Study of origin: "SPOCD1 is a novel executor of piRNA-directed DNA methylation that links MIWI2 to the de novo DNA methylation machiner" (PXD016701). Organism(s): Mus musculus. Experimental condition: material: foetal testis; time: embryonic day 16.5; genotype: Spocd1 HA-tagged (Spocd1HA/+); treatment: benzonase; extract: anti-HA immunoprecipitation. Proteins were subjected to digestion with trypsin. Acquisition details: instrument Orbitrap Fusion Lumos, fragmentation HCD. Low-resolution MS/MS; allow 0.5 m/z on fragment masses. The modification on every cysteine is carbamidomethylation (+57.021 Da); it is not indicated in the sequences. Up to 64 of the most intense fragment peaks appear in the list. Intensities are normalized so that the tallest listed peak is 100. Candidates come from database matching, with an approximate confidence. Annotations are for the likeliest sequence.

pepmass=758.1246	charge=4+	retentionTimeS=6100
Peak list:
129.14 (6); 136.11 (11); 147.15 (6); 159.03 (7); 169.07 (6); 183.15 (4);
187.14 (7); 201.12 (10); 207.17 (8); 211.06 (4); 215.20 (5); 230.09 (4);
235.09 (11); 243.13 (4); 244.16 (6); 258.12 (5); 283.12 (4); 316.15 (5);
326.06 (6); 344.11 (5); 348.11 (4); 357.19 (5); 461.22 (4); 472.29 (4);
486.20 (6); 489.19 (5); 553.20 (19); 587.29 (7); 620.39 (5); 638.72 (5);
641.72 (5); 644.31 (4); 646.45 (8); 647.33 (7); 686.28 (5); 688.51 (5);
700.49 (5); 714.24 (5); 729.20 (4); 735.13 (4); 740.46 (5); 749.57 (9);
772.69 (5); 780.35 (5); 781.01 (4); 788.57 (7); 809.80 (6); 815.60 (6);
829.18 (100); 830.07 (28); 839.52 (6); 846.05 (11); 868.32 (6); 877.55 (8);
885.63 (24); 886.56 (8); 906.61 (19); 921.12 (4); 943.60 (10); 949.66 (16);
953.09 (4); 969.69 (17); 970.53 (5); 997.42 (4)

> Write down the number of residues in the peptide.
The peptide has 28 residues.

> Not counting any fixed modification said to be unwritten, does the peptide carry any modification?
No, there is none to report.

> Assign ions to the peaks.
| m/z | ion |
|---|---|
| 136.11 | immonium Y |
| 147.15 | y1 |
| 201.12 | a2 or y2-NH3 |
| 316.15 | a3 |
| 344.11 | b3 |
| 486.20 | y6 |
| 489.19 | b4-H2O |
| 553.20 | y16+++ |
| 587.29 | y7 |
| 620.39 | b5 |
| 686.28 | y8 |
| 700.49 | y14++ |
| 749.57 | b6 |
| 829.18 | y16++ |
| 885.63 | y17++ |
| 943.60 | y10 |
| 969.69 | y19++ |

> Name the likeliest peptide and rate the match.
EVDYLETQNPALPCVELDEKVTGGPGAK
Conf.: very high
Runners-up: none close

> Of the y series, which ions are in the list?
y1, y6, y7, y8, y10, y14, y16, y17 and y19.